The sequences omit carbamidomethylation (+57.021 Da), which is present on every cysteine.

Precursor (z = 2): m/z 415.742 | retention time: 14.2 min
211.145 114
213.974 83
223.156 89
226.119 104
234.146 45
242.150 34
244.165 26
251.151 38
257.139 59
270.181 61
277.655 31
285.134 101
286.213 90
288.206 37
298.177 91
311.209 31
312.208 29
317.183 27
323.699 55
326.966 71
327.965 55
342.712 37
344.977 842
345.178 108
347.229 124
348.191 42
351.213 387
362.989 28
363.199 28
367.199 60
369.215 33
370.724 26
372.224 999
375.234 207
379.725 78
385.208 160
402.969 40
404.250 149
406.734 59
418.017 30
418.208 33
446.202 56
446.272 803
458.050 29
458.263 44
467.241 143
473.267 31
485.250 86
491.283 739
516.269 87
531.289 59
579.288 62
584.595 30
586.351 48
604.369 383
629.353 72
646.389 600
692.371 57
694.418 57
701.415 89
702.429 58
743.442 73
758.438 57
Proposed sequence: SPK[Lactyl]ASLR
Certainty: 0.75
Identified fragments:
288.206  y2
375.234  y3
446.272  y4
646.389  y5
323.699  y5^2
743.442  y6
372.224  y6^2
385.208  b3
367.199  b3-H2O
406.734  precursor-H2O^2
369.215  internal PK[Lactyl]A

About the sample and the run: This sample is of Homo sapiens origin. The sample: strain: HepG2; material: cells; health: hepatoblastoma; genotype: wild type; extract: lysine lactylation peptide enrichment (pan anti-Kla). Digestion of the proteins employed trypsin. Acquisition details: instrument Q Exactive HF, fragmentation HCD.